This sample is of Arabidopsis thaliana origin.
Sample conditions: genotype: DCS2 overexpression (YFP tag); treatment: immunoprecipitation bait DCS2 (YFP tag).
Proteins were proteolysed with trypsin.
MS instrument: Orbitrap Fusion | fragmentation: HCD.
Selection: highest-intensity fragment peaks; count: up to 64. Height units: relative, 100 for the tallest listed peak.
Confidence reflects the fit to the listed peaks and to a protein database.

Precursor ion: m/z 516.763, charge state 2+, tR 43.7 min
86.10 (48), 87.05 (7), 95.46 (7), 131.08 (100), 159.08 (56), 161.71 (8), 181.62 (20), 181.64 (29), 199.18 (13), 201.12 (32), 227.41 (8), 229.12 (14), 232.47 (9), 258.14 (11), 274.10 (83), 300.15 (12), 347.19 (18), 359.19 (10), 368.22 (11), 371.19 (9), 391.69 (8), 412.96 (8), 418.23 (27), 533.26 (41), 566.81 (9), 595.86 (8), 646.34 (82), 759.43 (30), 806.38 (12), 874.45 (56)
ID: SADILDAAEK [99%]
Mods: none
Formula: C43H73N11O18
Monoisotopic mass: 1031.5135 Da
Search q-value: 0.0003
Precursor neutral mass: 1031.511 Da
Peak annotations:
86.10 48 imm L/I
87.05 7 unassigned
95.46 7 unassigned
131.08 100 a2
159.08 56 b2
161.71 8 unassigned
181.62 20 unassigned
181.64 29 unassigned
199.18 13 unassigned
201.12 32 internal-DI-CO
227.41 8 unassigned
229.12 14 internal-DI
232.47 9 unassigned
258.14 11 y2-H2O
274.10 83 b3
300.15 12 internal-ADI
347.19 18 y3
359.19 10 unassigned
368.22 11 unassigned
371.19 9 unassigned
391.69 8 unassigned
412.96 8 unassigned
418.23 27 y4
533.26 41 y5
566.81 9 unassigned
595.86 8 unassigned
646.34 82 y6
759.43 30 y7
806.38 12 unassigned
874.45 56 y8